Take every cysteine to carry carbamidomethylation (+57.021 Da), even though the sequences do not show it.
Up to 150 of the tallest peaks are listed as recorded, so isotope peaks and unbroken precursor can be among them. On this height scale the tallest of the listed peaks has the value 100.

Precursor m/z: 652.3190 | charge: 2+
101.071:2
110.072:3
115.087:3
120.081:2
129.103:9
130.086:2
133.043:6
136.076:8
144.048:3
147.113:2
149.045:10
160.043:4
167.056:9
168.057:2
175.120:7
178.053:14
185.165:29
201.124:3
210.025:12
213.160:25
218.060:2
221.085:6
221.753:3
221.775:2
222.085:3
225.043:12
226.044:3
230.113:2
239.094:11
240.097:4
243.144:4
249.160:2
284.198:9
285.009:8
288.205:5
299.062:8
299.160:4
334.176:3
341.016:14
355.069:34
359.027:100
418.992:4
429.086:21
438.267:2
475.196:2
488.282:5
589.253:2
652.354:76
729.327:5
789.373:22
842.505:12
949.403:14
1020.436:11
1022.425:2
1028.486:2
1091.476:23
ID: VLAACGEDAELR (confidence 99%)
Calculated monoisotopic mass: 1302.6238 Da; Precursor mass error: -0.3 ppm; Bond coverage: 7 of 11; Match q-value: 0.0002; Precursor neutral mass: 1302.623 Da; Residues whose order the peaks leave open: V1-L2, G6-D8, A9-E10
Annotated peaks:
133.043,Imm-C(cam)
175.120,y1+
185.165,a2+
213.160,b2+
284.198,b3+
288.205,y2+
488.282,y4+
789.373,y7+
949.403,y8+
1020.436,y9+
1091.476,y10+

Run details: Protease used: trypsin. Spectrometer: Orbitrap Fusion. Note that fragments of known charge are reported as if singly charged.